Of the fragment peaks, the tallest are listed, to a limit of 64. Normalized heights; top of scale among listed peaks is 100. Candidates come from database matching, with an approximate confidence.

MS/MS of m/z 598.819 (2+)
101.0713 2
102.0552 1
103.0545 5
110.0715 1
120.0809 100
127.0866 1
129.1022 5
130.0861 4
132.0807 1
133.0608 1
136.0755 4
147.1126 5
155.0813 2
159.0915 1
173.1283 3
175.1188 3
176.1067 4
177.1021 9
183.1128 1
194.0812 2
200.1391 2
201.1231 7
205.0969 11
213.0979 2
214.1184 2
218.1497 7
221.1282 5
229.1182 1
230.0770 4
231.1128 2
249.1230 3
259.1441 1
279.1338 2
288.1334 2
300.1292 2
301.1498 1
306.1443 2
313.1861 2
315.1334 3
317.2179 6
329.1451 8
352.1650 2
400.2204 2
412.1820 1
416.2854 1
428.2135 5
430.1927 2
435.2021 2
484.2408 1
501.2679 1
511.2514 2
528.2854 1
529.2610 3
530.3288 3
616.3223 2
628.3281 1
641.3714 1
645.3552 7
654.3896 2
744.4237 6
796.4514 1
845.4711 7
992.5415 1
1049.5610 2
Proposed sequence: FGFTVDNVVAK
Estimated confidence: almost certain, 99%
Runners-up: none in contention
Modifications: none
Elemental formula: C56H85N13O16
Intensity explained: 78%
From protein: Transketolase (Synpcc7942_0538, Q31QU9)
Residues: 652-662
Organism: Synechococcus elongatus
Annotated peaks:
imm F 120.08
b2 205.10
a2 177.10
internal-VDN 329.15
y2-NH3 201.12
y6 645.36
y8 845.47
y2 218.15
y7 744.42
y3 317.22
y1 147.11
internal-FT-CO 221.13
y1-H2O 129.10
internal-VDNV 428.21
internal-DN 230.08
y1-NH3 130.09
y5 530.33
internal-FT 249.12
internal-FT-H2O 231.11
y10 1049.56
internal-GFT-H2O 288.13
internal-TVDN 430.19
internal-GFT 306.14
b4-H2O 435.20
y2-H2O 200.14
b3 352.17
internal-NV 214.12
internal-NVV 313.19
y4 416.29
y9 992.54
y6-NH3 628.33

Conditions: In terms of species, the sample is from Synechococcus elongatus PCC 7942 = FACHB-805. Sample conditions: strain: PCC 7942; material: isolated thylakoid membranes; genotype: wild type; medium: BG11; treatment: growth light (40 µmol photons m-2 s-1); time: 14 days. Proteins were subjected to digestion with trypsin. The instrument was Q Exactive.